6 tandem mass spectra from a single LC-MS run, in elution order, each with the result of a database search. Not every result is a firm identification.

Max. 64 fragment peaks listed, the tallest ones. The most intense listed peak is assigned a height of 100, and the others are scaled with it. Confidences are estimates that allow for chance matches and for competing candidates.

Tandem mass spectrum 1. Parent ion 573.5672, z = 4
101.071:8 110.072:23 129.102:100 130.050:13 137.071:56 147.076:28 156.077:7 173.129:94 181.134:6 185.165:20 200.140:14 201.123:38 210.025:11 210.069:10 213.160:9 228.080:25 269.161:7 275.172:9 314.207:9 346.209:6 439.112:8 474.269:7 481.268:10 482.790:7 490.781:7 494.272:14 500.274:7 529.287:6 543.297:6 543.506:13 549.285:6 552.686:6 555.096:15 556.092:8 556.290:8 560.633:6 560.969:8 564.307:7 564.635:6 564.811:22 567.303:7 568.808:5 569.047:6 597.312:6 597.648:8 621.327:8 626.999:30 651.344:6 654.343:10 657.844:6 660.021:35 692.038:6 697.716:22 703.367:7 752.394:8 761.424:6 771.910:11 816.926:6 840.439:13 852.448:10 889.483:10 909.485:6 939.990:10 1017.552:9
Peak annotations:
- 147.08: y(1)
- 275.17: y(2)
- 346.21: y(3)
- 474.27: y(4)
- 529.29: y(10) 2+
- 771.91: y(14) 2+
- 840.44: y(15) 2+
- 560.63: y(15) 3+
- 939.99: y(17) 2+
- 627.00: y(17) 3+
- 660.02: y(18) 3+
- 697.72: y(19) 3+
- 201.12: b(2)
- 314.21: b(3)
- 130.05: y(1)-NH3
- 173.13: a(2)
- 494.27: internal HVEK
- 101.07: Imm-Q
- 110.07: Imm-H
- 560.97: y(15) 3+ iso1
Leading candidate: SLIVAQHVEKEGGKNNIQAKQ - confident, 99%
PTMs: none; Precursor error: +0.2 ppm; Protein match: Golgin subfamily A member 4 (GOLGA4, Q13439); Taxon: Homo sapiens; Stretches of unproven order: S1-L2, A5-Q6, V8-E11, G12-I17

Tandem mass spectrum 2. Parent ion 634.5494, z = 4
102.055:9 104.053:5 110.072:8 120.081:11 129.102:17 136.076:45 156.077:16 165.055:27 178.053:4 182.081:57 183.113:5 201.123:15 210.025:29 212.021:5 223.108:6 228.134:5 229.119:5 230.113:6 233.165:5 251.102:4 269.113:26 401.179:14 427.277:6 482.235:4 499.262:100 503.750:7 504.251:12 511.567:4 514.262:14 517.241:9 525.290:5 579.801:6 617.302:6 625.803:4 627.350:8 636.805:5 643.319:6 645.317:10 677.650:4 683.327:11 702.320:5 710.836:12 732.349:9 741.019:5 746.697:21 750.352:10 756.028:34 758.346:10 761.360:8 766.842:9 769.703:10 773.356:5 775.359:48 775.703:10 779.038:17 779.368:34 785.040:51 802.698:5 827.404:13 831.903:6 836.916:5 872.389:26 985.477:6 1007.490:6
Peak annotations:
- 182.08: y(1)
- 269.11: y(2)
- 643.32: y(5)
- 758.35: y(6)
- 872.39: y(7)
- 985.48: y(8)
- 802.70: y(20) 3+
- 579.80: b(10) 2+
- 645.32: b(11) 2+
- 710.84: b(12) 2+
- 775.36: b(13) 2+
- 517.24: b(13) 3+
- 831.90: b(14) 2+
- 683.33: b(17) 3+
- 732.35: b(18) 3+
- 756.03: b(19) 3+
- 785.04: b(20) 3+
- 251.10: y(2)-H2O
- 636.81: b(11)-NH3 2+
- 702.32: b(12)-NH3 2+
- 766.84: b(13)-NH3 2+
- 228.13: internal LN
- 499.26: internal LNDR
- 102.06: Imm-E
- 104.05: Imm-M
- 120.08: Imm-F
- 136.08: Imm-Y
Leading candidate: KETRASERAEMMELNDRFASY via the M+1 peak - confident, 99%
PTMs: none; Protein match: Glial fibrillary acidic protein (GFAP, P14136); Taxon: Homo sapiens; Stretches of unproven order: E2-E10

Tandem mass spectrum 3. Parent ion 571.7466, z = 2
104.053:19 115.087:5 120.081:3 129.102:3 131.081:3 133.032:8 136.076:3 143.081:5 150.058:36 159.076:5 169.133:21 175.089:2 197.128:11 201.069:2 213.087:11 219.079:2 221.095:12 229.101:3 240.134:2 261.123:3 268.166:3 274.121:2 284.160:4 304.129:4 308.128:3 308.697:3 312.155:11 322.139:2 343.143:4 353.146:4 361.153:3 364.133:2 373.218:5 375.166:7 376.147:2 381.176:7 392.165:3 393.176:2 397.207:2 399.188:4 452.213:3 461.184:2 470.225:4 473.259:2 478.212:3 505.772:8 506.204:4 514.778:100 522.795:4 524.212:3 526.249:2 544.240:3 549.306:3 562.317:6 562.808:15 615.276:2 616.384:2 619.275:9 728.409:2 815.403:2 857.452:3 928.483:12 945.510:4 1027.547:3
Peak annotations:
- 150.06: y(1)
- 221.10: y(2)
- 308.13: y(3)
- 619.28: y(6)
- 143.08: b(2)
- 274.12: b(3)
- 361.15: b(4)
- 524.21: b(5)
- 343.14: b(4)-H2O
- 506.20: b(5)-H2O
- 115.09: a(2)
- 312.16: internal PDV
- 376.15: internal YPD
- 399.19: internal PDVS
- 470.23: internal PDVSA
- 104.05: Imm-M
- 136.08: Imm-Y
Leading candidate: AAMSYPDVSAM - confident, 99%
PTMs: none; Precursor error: +0.2 ppm; Protein match: Phosphatidylserine lipase ABHD16A (ABHD16A, O95870); Taxon: Homo sapiens; Stretches of unproven order: P6-V8

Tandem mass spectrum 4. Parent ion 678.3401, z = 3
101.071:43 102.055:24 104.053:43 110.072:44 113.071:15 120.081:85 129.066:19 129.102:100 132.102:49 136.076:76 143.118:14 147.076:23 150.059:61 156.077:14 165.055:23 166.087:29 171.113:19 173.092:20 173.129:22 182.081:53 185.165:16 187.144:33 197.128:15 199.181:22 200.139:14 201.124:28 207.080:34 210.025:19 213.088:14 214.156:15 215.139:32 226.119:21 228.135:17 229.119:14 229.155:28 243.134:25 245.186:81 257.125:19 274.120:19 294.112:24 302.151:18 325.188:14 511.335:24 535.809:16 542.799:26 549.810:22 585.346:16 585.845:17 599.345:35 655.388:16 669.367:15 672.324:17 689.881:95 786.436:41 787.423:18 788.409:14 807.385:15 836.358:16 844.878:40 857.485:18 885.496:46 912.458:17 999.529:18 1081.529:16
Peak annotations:
- 132.10: y(1)
- 245.19: y(2)
- 511.34: b(5)
- 655.39: b(7)
- 786.44: b(8)
- 885.50: b(9)
- 844.88: b(16) 2+
- 836.36: b(16)-NH3 2+
- 129.10: a(2)
- 672.32: precursor-NH3 3+
- 101.07: Imm-Q
- 104.05: Imm-M
Leading candidate: VGRVVSGMVNC[Carbamidomethyl]NDDQGVLL via the M+1 peak - probable, 90%
PTMs: carbamidomethylation on C11; Protein match: Protein-glutamine gamma-glutamyltransferase 2 (TGM2, P21980); Taxon: Homo sapiens; Stretches of unproven order: V1-V5, S6-G7, N10-G16

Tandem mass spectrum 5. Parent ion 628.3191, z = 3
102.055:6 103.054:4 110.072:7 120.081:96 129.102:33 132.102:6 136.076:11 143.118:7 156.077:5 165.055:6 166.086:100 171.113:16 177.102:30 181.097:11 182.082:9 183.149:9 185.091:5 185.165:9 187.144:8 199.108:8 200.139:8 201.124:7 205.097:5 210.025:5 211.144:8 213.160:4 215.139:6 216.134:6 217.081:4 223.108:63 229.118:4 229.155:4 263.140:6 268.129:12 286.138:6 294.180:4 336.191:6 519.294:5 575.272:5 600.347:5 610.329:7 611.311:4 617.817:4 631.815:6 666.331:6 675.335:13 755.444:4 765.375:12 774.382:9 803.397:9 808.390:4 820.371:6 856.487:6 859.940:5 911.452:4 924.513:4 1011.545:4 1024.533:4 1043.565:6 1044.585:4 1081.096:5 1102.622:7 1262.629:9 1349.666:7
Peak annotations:
- 166.09: y(1)
- 223.11: y(2)
- 336.19: y(3)
- 129.10: b(2) 2+
- 519.29: b(4)
- 820.37: b(7)
- 575.27: b(10) 2+
- 1262.63: b(11)
- 631.82: b(11) 2+
- 1349.67: b(12)
- 675.34: b(12) 2+
- 774.38: b(14) 2+
- 205.10: y(2)-H2O
- 666.33: b(12)-H2O 2+
- 765.38: b(14)-H2O 2+
- 143.12: internal LG-CO
- 171.11: internal LG
- 181.10: internal PT-H2O
- 185.09: internal SP
- 187.14: internal TI-CO
- 199.11: internal PT
- 201.12: internal IS
- 215.14: internal TI
- 217.08: internal DT
- 229.12: internal DI
- 268.13: internal SPT-H2O
- 286.14: internal SPT
- 102.06: Imm-E
- 120.08: Imm-F
Leading candidate: KKFN[Deamidated]GEDIDTISPTLGF - probable, 95%
PTMs: deamidation on N4; Precursor error: -0.3 ppm; Protein match: ADP-ribosylation factor-like protein 2 (ARL2, P36404); Taxon: Homo sapiens; Stretches of unproven order: F3-N4, G5-D7, I8-T10, P13-T14

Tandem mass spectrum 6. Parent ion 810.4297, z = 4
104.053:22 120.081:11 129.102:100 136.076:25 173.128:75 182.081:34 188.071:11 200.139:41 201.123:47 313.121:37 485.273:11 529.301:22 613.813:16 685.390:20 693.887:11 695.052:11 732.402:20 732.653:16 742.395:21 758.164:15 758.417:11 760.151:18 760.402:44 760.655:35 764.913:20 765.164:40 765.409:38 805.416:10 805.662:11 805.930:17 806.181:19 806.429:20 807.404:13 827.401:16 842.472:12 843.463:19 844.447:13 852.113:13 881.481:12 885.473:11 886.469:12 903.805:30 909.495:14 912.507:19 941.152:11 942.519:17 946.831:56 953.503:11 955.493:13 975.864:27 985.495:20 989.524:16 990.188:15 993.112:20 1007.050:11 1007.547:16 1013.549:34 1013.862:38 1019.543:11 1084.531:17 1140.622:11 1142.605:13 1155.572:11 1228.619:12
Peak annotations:
- 182.08: y(1)
- 313.12: y(2)
- 827.40: y(7)
- 955.49: y(8)
- 1084.53: y(9)
- 1155.57: y(10)
- 613.81: y(11) 2+
- 852.11: y(24) 3+
- 1013.55: y(29) 3+
- 760.40: y(29) 4+
- 201.12: b(2)
- 529.30: b(5)
- 685.39: b(7)
- 912.51: b(10)
- 1140.62: b(12)
- 842.47: b(17) 2+
- 942.52: b(19) 2+
- 1007.05: b(20) 2+
- 1142.61: b(23) 2+
- 173.13: a(2)
- 805.93: precursor-H2O 4+
- 806.18: precursor-NH3 4+
- 104.05: Imm-M
- 136.08: Imm-Y
- 760.66: y(29) 4+ iso1
- 806.43: precursor-NH3 4+ iso1
- 1007.55: b(20) 2+ iso1
Leading candidate: SIAKEGVVGAVEKTKQ[Deamidated]GVTEAAEKTKEGVMY - likely, 65% or SIAKEGVVGAVEKTKQGVTEAAEKTKEGVMY via the M+1 peak - unlikely, 15% or other - unlikely, 20%
Either deamidation, or the instrument picked a heavier isotope.

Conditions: Species: Homo sapiens. Sarkosyl-insoluble filaments were extracted from cortex of individuals with FTLD-TDP Type C and analysed by chymotryptic peptide mass spectrometry. The aim was to identify the proteins that make up the filaments, including ANXA11 together with TDP-43. Runs are STAGE-tip peptide fractions from two individuals. Experimental condition: material: prefrontal cortex, sarkosyl-insoluble filament extract; clinical group: FTLD-TDP type C; extract: sarkosyl-insoluble, chymotrypsin digest; fraction: 3. The proteins underwent chymotrypsin digestion. Measured on Q Exactive Plus (HCD).